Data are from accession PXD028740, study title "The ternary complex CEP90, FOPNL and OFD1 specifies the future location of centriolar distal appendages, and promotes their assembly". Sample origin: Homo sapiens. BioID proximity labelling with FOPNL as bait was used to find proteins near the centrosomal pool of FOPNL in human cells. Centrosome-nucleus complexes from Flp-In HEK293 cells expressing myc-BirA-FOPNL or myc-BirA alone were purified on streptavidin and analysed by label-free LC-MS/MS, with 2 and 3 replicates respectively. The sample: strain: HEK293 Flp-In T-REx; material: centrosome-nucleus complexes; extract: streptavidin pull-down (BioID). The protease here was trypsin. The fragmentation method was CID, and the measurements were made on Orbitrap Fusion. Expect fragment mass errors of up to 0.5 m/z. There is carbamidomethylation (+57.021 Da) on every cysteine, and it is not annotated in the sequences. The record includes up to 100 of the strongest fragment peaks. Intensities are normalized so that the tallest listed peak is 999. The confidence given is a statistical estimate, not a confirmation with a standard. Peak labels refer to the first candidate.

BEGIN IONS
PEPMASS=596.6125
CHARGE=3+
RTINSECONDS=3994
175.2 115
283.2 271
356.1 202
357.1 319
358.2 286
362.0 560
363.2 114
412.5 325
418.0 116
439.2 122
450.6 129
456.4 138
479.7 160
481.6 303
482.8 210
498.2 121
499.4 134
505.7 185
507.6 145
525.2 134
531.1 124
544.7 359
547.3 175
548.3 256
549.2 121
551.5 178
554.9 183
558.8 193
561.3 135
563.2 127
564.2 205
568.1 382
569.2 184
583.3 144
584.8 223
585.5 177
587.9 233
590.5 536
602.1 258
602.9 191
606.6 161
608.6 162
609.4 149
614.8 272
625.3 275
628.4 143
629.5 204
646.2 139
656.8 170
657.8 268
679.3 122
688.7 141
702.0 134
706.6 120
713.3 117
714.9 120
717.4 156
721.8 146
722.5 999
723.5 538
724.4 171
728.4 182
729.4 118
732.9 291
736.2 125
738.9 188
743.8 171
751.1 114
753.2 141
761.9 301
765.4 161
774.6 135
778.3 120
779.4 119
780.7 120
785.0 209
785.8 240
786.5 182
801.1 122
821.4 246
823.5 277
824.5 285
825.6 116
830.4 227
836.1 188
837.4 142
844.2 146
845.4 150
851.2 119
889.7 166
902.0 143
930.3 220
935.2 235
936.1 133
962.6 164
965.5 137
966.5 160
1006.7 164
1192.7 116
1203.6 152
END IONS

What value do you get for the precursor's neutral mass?
Subtract 1.00728 from the m/z and multiply the result by 3: 1786.816 Da.

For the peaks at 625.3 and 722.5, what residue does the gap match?
For a gap of 97.2, the match is proline (P), with residue mass 97.1.

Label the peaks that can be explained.
ion	m/z
y1+	175.2
a2+	283.2
y6++	362.0
y7++	412.5
b3+	439.2
b4+	568.1
b4+ iso1	569.2
parent-H2O+++	590.5
y5+	625.3
y6+	722.5
y6+ iso1	723.5
y7+	823.5
b8+	965.5

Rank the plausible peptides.
FYQEPNGETPSSLYR
Reliability: 99%